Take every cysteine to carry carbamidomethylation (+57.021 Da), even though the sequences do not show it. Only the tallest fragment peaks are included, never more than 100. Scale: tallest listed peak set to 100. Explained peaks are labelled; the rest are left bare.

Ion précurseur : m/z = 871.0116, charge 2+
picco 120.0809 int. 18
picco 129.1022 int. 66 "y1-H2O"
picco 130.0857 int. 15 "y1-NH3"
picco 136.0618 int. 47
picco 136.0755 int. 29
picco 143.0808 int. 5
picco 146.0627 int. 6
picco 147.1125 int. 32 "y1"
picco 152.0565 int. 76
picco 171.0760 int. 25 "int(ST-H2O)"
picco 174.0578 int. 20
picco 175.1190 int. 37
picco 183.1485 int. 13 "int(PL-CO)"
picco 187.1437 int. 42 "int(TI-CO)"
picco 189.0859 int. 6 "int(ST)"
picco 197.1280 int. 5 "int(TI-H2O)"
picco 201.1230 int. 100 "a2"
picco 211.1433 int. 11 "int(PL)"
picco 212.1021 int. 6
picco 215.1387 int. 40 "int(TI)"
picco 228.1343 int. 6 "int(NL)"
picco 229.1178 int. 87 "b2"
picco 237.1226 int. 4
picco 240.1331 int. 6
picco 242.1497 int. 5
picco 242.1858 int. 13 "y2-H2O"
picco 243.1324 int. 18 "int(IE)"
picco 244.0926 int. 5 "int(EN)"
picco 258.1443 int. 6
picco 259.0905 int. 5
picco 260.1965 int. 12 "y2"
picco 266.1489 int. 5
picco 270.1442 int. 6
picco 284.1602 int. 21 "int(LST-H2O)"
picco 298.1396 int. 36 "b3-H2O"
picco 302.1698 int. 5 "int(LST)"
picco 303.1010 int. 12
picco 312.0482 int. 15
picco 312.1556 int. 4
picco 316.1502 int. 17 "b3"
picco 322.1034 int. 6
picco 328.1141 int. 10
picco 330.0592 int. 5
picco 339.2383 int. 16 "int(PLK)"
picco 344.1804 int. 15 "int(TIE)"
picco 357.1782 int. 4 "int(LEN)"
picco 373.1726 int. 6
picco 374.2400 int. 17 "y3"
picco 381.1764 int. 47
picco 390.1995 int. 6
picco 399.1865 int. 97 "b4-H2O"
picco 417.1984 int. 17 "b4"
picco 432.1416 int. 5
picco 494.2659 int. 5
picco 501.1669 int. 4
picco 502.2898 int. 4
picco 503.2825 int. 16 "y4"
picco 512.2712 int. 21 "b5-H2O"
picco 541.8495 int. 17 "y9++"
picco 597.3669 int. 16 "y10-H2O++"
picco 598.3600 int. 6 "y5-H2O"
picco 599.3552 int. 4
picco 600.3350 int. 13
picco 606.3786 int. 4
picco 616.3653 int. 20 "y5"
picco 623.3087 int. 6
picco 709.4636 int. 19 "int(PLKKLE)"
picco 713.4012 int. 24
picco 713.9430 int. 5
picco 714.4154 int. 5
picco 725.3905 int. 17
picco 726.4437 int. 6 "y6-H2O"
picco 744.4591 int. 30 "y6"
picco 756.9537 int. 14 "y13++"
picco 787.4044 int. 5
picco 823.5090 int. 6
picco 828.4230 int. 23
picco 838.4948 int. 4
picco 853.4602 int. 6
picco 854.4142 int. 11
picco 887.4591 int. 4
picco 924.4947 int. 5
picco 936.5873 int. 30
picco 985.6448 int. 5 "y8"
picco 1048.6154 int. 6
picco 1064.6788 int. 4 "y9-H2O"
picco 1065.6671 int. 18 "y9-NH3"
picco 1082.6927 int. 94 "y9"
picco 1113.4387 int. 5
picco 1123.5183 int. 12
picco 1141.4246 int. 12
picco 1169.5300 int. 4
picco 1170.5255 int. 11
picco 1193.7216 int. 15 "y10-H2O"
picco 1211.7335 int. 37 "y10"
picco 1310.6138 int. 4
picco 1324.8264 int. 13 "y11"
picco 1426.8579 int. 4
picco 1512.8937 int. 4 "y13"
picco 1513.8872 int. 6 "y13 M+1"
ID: DLSTIEPLKKLENLK
Confidence: confident
Other possibilities: n/a
PTMs: none | Molecular formula: C78H137N19O25 | Precursor mass error: +3.1 ppm | Explained intensity: 63%

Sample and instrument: Organism: Homo sapiens. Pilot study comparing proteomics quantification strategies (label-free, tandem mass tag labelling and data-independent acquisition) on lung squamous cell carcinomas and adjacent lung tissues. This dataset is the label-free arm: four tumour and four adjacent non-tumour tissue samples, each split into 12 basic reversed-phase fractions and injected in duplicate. Experimental condition: material: lung tissue; clinical group: lung squamous cell carcinoma tumor; method: label-free LC-MS/MS, Q Exactive, basic reversed-phase fractionation; fraction: bRPLC fraction 05. Protein digestion was performed with trypsin. Fragmented by HCD.